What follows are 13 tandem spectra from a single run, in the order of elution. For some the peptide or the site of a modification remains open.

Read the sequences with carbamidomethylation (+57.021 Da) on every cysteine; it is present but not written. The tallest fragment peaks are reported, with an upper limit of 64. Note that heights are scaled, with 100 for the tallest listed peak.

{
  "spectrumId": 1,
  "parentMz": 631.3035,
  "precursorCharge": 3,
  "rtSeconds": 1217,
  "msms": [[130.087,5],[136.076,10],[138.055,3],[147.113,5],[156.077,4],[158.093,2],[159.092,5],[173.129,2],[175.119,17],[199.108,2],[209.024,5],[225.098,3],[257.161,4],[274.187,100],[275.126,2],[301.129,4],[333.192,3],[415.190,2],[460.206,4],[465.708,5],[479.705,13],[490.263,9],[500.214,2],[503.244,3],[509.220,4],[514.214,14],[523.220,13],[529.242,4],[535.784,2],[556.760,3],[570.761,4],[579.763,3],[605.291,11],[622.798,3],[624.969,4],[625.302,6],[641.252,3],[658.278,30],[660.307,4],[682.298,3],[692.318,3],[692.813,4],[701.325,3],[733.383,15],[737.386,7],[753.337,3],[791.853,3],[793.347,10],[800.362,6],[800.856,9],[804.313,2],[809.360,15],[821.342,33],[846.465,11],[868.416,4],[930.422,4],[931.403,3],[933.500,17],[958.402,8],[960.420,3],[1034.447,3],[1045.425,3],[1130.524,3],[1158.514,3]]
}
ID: REENEYHSLKDTDVR picked at isotope +1
Reliability: very high
Modified residues: none
Fragment ions:
mz,ion
175.12,y1
274.19,y2
490.26,y4
605.29,y5
733.38,y6
846.47,y7
933.50,y8
535.78,y9++
415.19,b3
529.24,b4
658.28,b5
821.34,b6
958.40,b7
479.71,b7++
1045.43,b8
523.22,b8++
1158.51,b9
579.76,b9++
701.33,b11++
809.36,b13++
158.09,y1-NH3
257.16,y2-NH3
641.25,b5-NH3
804.31,b6-NH3
514.21,b8-H2O++
570.76,b9-H2O++
692.32,b11-H2O++
692.81,b11-NH3++
800.36,b13-H2O++
793.35,a6
1130.52,a9
624.97,parent-H2O+++
225.10,HS internal
301.13,YH internal
460.21,KDTD internal
136.08,Imm-Y
625.30,parent-H2O+++ isotope
800.86,b13-H2O++ isotope

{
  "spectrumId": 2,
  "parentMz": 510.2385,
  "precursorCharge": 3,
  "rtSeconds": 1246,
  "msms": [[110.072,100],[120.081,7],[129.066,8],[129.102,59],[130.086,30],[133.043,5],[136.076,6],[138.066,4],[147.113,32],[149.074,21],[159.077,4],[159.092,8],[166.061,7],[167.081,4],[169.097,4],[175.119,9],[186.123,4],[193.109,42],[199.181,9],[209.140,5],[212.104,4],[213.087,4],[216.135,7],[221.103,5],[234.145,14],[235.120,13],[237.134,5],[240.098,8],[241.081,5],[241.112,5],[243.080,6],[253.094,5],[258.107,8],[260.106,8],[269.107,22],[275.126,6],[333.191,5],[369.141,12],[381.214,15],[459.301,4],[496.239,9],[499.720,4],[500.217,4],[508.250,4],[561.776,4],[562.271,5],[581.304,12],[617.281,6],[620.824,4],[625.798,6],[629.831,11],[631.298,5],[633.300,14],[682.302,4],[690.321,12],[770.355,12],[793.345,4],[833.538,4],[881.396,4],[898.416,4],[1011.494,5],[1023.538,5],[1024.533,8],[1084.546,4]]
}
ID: MQEQLQHHDFSK picked at isotope +1
Reliability: very high
Modified residues: none | Protein match: Dynamin family protein (M513_10389, A0A085LUW3)
Fragment ions:
mz,ion
147.11,y1
234.15,y2
381.21,y3
496.24,y4
633.30,y5
770.36,y6
898.42,y7
1011.49,y8
260.11,b2
129.10,y1-H2O
130.09,y1-NH3
216.14,y2-H2O
881.40,y7-NH3
561.78,y9-NH3++
625.80,y10-H2O++
690.32,y11-NH3++
243.08,b2-NH3
682.30,b11-H2O++
240.10,QE-H2O internal
253.09,HD internal
258.11,QE internal
275.13,HH internal
110.07,Imm-H
120.08,Imm-F

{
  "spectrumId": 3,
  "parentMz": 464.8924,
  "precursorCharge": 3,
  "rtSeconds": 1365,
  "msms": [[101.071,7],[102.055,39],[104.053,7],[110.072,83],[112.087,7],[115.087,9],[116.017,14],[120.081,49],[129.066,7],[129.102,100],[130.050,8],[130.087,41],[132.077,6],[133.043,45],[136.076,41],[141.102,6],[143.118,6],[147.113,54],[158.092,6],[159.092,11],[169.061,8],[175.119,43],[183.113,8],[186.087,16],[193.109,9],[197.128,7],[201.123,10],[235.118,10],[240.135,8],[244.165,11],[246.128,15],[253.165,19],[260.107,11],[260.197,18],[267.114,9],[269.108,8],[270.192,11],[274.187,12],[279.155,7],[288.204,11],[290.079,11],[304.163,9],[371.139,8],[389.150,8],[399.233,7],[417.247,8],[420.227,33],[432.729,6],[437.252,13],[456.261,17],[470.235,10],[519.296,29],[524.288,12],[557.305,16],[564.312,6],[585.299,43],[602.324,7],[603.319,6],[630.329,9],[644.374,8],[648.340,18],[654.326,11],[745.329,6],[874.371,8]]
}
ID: LREGECEVCIK
Reliability: very high
Modified residues: only the fixed ones | Error: +1.2 ppm | Protein match: Mesencephalic astrocyte-derived neurotrophic factor homolog (M514_24600, A0A085N177) | Specificity: one end was not made by the enzyme
Fragment ions:
mz,ion
147.11,y1
260.20,y2
420.23,y3
519.30,y4
648.34,y5
270.19,b2
399.23,b3
456.26,b4
585.30,b5
745.33,b6
874.37,b7
129.10,y1-H2O
130.09,y1-NH3
630.33,y5-H2O
253.17,b2-NH3
557.31,a5
371.14,CEV-H2O internal
389.15,CEV internal
102.06,Imm-E
112.09,Imm-R-NH3
133.04,Imm-C(cam)

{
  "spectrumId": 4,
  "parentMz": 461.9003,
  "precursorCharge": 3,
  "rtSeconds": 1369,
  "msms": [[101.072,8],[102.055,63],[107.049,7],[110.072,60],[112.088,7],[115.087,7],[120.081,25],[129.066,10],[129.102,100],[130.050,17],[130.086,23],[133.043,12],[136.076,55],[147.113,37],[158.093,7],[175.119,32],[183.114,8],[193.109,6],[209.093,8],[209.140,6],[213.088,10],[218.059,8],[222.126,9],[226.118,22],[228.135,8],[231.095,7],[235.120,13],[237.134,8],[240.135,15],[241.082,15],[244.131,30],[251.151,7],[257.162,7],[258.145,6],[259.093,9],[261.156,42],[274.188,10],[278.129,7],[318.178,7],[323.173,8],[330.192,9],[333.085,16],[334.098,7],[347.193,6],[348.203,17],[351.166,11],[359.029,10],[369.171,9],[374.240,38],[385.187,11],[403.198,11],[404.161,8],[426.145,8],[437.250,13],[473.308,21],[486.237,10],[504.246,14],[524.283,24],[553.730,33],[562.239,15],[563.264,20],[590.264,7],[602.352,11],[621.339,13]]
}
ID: EKYTEEEVLNK picked at isotope +2
Reliability: very high
Modified residues: none | Protein match: Heat shock protein 90 (M513_04276, A0A085NQG7)
Fragment ions:
mz,ion
147.11,y1
261.16,y2
374.24,y3
473.31,y4
602.35,y5
258.15,b2
129.10,y1-H2O
130.09,y1-NH3
244.13,y2-NH3
240.14,b2-H2O
403.20,b3-H2O
504.25,b4-H2O
102.06,a1
136.08,Imm-Y

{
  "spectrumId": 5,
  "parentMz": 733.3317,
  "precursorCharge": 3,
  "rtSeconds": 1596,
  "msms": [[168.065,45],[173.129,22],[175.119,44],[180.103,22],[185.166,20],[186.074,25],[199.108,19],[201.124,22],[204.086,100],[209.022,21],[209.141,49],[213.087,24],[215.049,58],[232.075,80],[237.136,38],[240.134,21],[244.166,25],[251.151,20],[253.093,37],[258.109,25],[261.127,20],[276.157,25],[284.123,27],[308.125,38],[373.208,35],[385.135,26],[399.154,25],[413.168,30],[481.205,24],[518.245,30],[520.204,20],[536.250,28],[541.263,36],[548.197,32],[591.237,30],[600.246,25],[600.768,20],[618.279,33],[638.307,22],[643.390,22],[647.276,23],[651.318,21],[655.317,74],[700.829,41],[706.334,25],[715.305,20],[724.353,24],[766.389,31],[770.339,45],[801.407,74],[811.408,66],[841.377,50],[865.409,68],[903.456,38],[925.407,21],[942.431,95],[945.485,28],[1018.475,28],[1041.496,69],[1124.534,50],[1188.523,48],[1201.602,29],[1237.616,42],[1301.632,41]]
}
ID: ACQESGYVLM(ox)VTADHGNAEK picked at isotope +2
Reliability: very high
Modified residues: oxidation on M10
Fragment ions:
mz,ion
276.16,y2
655.32,y6
770.34,y7
841.38,y8
942.43,y9
1041.50,y10
1188.52,y11
1301.63,y12
651.32,y12++
232.08,b2
925.41,b17++
1124.53,y11-CH4SO
1237.62,y12-CH4SO
308.13,SGY internal

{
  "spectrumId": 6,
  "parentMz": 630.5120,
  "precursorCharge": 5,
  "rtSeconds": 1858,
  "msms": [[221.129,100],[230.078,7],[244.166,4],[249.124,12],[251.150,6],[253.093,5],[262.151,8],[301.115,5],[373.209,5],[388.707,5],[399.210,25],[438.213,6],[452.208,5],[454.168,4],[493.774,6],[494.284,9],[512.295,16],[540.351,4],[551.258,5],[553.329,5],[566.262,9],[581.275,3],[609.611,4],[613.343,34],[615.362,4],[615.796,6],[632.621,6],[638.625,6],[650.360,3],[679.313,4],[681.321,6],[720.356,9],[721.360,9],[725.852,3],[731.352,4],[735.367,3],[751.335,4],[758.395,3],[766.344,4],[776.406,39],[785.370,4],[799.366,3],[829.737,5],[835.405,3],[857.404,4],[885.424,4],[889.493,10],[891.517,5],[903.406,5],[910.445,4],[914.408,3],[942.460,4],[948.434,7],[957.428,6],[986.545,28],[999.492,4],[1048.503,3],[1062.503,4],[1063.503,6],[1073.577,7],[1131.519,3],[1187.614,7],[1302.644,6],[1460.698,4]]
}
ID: TFGDGALHQSHIDVMVHDNSPLYTIHSR picked at isotope +1
Reliability: very high
Modified residues: none | Protein match: Uncharacterized protein (M513_01126, A0A085MKZ7)
Fragment ions:
mz,ion
262.15,y2
399.21,y3
512.30,y4
613.34,y5
776.41,y6
388.71,y6++
889.49,y7
986.55,y8
493.77,y8++
1073.58,y9
1187.61,y10
1302.64,y11
720.36,y12++
835.41,y14++
942.46,y16++
249.12,b2
494.28,y4-H2O
758.40,y6-H2O
681.32,b13-H2O++
1460.70,b14-H2O
221.13,a2
230.08,DN internal
251.15,LH internal
253.09,HD internal
301.12,GDGA internal
454.17,HDNS internal

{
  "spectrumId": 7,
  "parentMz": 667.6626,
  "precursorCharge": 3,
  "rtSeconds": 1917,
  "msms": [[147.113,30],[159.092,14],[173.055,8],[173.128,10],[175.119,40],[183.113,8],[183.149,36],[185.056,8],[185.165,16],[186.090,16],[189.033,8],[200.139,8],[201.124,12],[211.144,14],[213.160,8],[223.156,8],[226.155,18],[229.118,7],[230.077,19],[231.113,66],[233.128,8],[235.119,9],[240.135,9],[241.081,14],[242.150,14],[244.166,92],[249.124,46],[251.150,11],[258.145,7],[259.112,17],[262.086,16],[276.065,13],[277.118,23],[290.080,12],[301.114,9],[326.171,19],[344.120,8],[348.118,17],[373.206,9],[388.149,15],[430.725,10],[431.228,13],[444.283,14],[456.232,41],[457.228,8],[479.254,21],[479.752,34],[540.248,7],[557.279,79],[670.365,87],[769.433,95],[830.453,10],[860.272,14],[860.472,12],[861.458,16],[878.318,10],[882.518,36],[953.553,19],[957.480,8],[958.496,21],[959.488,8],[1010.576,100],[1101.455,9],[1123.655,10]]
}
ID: Q(deam)FEEDNNIGAIVITGSHR
Reliability: high
Modified residues: deamidation on Q1 | Error: +3.0 ppm | Protein match: Probable enoyl-CoA hydratase, mitochondrial (M513_03598, A0A085MEA0)
Fragment ions:
mz,ion
175.12,y1
456.23,y4
557.28,y5
670.37,y6
769.43,y7
882.52,y8
953.55,y9
1010.58,y10
1123.66,y11
277.12,b2
878.32,b7
540.25,y5-NH3
388.15,b3-H2O
1101.46,b10-H2O
249.12,a2
185.17,IV-CO internal
213.16,IV internal
230.08,DN internal
242.15,IGA internal
344.12,DNN internal

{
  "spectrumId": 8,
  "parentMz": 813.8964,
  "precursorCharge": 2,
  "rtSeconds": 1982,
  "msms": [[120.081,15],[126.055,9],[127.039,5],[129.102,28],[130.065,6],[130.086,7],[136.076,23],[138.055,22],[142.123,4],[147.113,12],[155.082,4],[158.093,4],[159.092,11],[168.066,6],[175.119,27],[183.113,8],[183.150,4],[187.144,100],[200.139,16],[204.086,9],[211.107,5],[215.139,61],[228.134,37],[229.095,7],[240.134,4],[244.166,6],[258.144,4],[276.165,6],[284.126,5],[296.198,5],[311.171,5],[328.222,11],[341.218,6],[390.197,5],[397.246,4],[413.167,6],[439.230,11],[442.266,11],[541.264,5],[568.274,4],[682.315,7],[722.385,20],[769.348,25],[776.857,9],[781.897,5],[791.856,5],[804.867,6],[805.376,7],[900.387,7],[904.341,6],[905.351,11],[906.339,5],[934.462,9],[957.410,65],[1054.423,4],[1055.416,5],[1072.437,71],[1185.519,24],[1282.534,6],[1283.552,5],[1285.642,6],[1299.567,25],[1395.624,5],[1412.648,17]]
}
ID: TILNIDGMSNEYTR
Reliability: very high
Modified residues: none | Error: +3.9 ppm | Protein match: Tyrosinase copper-binding domain-containing protein (M513_03173, A0A085N949) | Specificity: one end was not made by the enzyme
Fragment ions:
mz,ion
175.12,y1
276.17,y2
439.23,y3
568.27,y4
682.32,y5
769.35,y6
900.39,y7
957.41,y8
1072.44,y9
1185.52,y10
1299.57,y11
1412.65,y12
215.14,b2
328.22,b3
442.27,b4
158.09,y1-NH3
1054.42,y9-H2O
1055.42,y9-NH3
1282.53,y11-NH3
1395.62,y12-NH3
187.14,a2
805.38,parent-NH3++
200.14,LN-CO internal
228.13,LN internal
341.22,ILN internal
136.08,Imm-Y

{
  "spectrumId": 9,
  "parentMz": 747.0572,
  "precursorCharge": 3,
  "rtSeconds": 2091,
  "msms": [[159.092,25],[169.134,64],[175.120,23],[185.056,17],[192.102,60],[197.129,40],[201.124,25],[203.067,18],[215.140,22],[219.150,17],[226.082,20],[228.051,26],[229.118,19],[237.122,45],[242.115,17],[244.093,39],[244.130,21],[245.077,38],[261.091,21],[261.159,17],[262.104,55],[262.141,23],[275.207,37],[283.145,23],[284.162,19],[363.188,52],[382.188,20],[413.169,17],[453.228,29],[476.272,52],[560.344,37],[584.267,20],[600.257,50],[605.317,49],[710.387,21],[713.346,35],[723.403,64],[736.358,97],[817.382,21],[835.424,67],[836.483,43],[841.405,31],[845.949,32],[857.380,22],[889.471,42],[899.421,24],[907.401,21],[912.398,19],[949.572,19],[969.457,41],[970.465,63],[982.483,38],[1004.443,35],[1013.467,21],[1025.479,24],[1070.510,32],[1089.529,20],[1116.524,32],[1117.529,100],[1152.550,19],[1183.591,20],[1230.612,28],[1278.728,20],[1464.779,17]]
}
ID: YTPVSPEGESELLLYGIDKK picked at isotope +1
Reliability: high
Modified residues: none
Fragment ions:
mz,ion
275.21,y2
560.34,y5
723.40,y6
836.48,y7
949.57,y8
1278.73,y11
845.95,y15++
889.47,y16++
237.12,a2

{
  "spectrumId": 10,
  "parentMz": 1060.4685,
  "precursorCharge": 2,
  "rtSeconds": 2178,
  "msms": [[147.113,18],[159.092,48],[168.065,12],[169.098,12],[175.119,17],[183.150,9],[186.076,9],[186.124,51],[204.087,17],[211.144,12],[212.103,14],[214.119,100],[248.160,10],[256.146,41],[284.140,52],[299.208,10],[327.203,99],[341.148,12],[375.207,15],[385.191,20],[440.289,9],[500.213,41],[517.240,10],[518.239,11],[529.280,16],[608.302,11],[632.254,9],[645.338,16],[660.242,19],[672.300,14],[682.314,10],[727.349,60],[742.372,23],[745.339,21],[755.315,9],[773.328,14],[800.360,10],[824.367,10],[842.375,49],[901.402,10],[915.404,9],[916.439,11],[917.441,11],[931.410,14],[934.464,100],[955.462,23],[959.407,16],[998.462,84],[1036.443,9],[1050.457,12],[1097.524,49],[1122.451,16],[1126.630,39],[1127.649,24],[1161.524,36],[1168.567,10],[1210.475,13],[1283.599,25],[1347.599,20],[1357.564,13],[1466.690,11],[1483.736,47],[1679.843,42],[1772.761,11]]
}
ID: PWTDCLWYPTQNM(ox)YTK
Reliability: very high
Modified residues: oxidation on M13 | Error: +2.1 ppm
Fragment ions:
mz,ion
147.11,y1
248.16,y2
672.30,y5
800.36,y6
901.40,y7
998.46,y8
1161.52,y9
1347.60,y10
284.14,b2
385.19,b3
500.21,b4
660.24,b5
773.33,b6
959.41,b7
608.30,y5-CH4SO
934.46,y8-CH4SO
1097.52,y9-CH4SO
1283.60,y10-CH4SO
755.32,b6-H2O
256.15,a2
931.41,a7
159.09,Imm-W

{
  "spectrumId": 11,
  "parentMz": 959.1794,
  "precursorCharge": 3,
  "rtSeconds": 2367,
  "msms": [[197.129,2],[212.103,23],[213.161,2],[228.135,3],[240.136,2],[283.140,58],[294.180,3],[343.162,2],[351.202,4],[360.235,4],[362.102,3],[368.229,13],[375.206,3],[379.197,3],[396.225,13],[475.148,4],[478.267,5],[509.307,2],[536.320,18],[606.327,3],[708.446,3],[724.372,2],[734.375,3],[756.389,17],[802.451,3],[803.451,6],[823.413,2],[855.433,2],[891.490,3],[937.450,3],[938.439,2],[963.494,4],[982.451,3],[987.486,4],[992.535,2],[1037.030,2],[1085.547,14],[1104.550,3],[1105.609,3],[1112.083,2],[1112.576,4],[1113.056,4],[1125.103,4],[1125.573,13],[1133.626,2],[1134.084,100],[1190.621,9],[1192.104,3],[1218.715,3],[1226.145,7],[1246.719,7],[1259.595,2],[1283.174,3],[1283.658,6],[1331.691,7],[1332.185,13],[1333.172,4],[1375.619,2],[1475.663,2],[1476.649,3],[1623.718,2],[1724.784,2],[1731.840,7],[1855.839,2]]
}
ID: LVPNALPPVTYLEFSNRPNTDFLTR picked at isotope +1
Reliability: moderate
Could also be: LVPN(deam)ALPPVTYLEFSNRPNTDFLTR, very low
Fragment ions (top candidate):
mz,ion
536.32,y4
963.49,y8
734.38,y12++
855.43,y14++
987.49,y16++
1037.03,y17++
1085.55,y18++
1134.08,y19++
1190.62,y20++
1226.15,y21++
1283.17,y22++
1331.69,y23++
213.16,b2
1125.57,y19-NH3++
478.27,b5-NH3
197.13,VP internal
212.10,PN internal
283.14,PNA internal
294.18,PPV internal
396.23,PNAL internal
1332.19,y23++ isotope

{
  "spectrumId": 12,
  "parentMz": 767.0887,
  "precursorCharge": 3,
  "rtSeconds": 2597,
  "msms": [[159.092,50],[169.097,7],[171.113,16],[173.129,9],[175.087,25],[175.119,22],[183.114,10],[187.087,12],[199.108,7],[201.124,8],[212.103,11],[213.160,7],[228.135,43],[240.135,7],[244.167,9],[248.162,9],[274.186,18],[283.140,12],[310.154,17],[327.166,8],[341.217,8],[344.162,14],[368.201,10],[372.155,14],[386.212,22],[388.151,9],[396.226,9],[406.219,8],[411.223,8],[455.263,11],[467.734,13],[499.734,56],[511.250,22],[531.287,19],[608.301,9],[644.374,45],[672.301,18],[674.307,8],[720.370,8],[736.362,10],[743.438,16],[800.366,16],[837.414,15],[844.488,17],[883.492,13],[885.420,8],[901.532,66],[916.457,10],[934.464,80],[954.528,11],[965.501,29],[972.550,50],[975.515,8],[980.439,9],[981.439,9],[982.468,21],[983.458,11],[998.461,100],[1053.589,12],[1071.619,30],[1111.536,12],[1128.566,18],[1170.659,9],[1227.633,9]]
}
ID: LNLNPANIDYVVAGTVIQEVR picked at isotope +1
Reliability: very high
Modified residues: none | Protein match: acetyl-CoA C-acyltransferase (M513_02620, A0A085MH20)
Fragment ions:
mz,ion
175.12,y1
274.19,y2
531.29,y4
644.37,y5
743.44,y6
844.49,y7
972.55,y9
1071.62,y10
228.14,b2
341.22,b3
455.26,b4
965.50,b9
1128.57,b10
1227.63,b11
883.49,y8-H2O
954.53,y9-H2O
1053.59,y10-H2O
720.37,b7-NH3
1111.54,b10-NH3
283.14,NPA internal
396.23,LNPA internal
511.25,PANID internal

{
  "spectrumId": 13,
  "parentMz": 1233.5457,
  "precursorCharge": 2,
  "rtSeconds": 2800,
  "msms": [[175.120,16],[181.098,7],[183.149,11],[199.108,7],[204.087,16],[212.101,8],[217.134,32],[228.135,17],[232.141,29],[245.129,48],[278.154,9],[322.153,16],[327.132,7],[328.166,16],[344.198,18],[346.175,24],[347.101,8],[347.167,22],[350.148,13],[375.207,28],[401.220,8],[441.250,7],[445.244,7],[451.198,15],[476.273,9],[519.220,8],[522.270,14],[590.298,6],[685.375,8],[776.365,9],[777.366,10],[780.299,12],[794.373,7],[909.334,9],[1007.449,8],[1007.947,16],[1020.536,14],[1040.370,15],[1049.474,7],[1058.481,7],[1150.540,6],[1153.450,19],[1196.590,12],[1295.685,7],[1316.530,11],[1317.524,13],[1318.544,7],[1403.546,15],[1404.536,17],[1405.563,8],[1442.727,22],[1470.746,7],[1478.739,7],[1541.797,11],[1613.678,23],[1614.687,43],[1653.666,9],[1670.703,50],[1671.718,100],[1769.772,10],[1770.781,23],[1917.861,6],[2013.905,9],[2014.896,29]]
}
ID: WYTPFVGPLSYLMECTGDDGR picked at isotope +2
Reliability: very high
Modified residues: only the fixed ones | Protein match: Abnormal cell migration protein 18-like fibronectin type I domain-containing protein (M513_12534, A0A085LNQ4)
Fragment ions:
mz,ion
175.12,y1
232.14,y2
347.17,y3
519.22,y5
780.30,y7
909.33,y8
1040.37,y9
1153.45,y10
1316.53,y11
1403.55,y12
1613.68,y14
1670.70,y15
1769.77,y16
2013.91,y18
1007.45,y18++
350.15,b2
451.20,b3
794.37,b6
1653.67,y15-NH3
1049.47,y19-NH3++
776.37,b6-H2O
322.15,a2
328.17,TPF-H2O internal
344.20,PFV internal
346.18,TPF internal
401.22,PFVG internal
445.24,TPFV internal
777.37,b6-H2O isotope
1007.95,y18++ isotope
1317.52,y11 isotope
1614.69,y14 isotope
1671.72,y15 isotope
1770.78,y16 isotope
2014.90,y18 isotope

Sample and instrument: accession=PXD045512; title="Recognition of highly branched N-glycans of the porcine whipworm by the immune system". The biological source of the sample is Trichuris suis. The study characterises N-glycans of the porcine whipworm Trichuris suis and tests their recognition by lectins, C-reactive protein and infected pig sera using a natural glycan microarray. The deposited LC-MS/MS run is a proteomic identification of a selected SDS-PAGE gel band from worm material. The enzyme used for digestion was trypsin. The instrument in this experiment was Q Exactive.